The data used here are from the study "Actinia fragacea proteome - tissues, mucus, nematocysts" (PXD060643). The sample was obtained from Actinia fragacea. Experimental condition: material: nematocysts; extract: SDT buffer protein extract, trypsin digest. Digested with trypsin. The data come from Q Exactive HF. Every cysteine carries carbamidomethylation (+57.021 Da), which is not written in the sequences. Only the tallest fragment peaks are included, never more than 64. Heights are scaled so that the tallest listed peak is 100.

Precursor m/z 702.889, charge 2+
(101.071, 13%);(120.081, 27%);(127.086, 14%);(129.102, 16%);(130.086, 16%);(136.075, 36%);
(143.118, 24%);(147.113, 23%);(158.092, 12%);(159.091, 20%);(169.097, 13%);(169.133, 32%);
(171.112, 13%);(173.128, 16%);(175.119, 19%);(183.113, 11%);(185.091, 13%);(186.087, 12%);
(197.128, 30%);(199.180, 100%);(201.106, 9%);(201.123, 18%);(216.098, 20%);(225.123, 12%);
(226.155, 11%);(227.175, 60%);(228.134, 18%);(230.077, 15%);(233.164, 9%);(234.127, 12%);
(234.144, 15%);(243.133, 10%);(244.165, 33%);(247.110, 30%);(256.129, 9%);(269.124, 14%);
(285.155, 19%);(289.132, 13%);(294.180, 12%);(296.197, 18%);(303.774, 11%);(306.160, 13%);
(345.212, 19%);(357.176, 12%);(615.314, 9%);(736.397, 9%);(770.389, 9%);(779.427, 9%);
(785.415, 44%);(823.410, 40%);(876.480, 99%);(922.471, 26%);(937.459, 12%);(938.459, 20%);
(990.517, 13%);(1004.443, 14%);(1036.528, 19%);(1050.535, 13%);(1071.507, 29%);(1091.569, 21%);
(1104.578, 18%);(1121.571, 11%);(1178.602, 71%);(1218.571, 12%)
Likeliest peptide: ILSTNPSSFITPK (prob. 99%)
Formula: C64H105N15O20
Bonds covered: 8 of 12
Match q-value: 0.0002
Fragment annotation: 199.180 is a2; 876.480 is y8; 1178.602 is y11; 227.175 is b2; 244.165 is y2; 120.081 is immonium F; 147.113 is y1; 1091.569 is y10; 345.212 is y3; 296.197 is b3-H2O; 129.102 is y1-H2O; 130.086 is y1-NH3; 990.517 is y9; 226.155 is y2-H2O; 779.427 is y7
Another precursor seems to contribute: AVNAQWNTLNFK/2 at m/z 703.37, with 171.112 is b2; 285.155 is b3; 294.180 is y2; 736.397 is y6; 922.471 is y7; 1050.535 is y8; 1121.571 is y9